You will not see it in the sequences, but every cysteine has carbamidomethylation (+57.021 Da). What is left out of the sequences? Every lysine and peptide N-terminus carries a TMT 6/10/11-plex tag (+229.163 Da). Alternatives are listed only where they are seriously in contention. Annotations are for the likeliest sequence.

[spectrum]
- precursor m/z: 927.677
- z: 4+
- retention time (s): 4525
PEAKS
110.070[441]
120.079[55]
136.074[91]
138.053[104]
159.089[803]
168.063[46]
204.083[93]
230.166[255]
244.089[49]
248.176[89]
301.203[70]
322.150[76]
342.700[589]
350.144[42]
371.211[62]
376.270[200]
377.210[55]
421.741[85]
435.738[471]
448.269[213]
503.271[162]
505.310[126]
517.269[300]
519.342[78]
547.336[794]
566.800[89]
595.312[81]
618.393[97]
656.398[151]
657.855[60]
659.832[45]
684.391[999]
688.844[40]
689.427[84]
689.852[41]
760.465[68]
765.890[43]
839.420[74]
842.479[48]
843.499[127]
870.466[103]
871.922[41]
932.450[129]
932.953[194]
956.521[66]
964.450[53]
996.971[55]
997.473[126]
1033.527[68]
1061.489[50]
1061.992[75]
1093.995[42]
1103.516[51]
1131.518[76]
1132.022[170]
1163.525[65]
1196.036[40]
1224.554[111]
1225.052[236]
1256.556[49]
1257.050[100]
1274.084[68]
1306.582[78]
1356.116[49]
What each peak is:
376.27  y1+ +K
505.31  y2+ +E
618.39  y3+ +L
689.43  y4+ +A
760.47  y5+ +A
689.85  y10++
964.45  y15++
301.20  b1+ +A
448.27  b2+ +F
547.34  b3+ +V
684.39  b4+ +H
342.70  b4++
870.47  b5+ +W
435.74  b5++
1033.53  b6+ +Y
517.27  b6++
566.80  b7++ +V
595.31  b8++ +G
659.83  b9++ +E
843.50  y6-CH4SO+
657.86  y10-CH4SO++
932.45  y15-CH4SO++
519.34  a3+
656.40  a4+
842.48  a5+
244.09  internal-GEG
322.15  internal-WY-CO
350.14  internal-WY
110.07  H immonium
120.08  F immonium
136.07  Y immonium
159.09  W immonium
230.17  cleaved tag
932.95  y15-CH4SO++ M+1
Top hit: AFVHWYVGEGM[+15.9949]EEGEFSEAREDM[+15.9949]AALEK 99%
Calculated mass: 3706.7325 Da; Matched intensity: 75%; Bonds covered: 16 of 27; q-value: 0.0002; Order not shown by the fragments: G10-E13, G14-E18, A19-M23

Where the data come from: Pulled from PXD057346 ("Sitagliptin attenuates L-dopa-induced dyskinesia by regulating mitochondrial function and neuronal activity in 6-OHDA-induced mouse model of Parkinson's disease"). Species of origin: Mus musculus. Digestion was done with trypsin. Fragmentation by HCD; spectra measured on Orbitrap Exploris 240.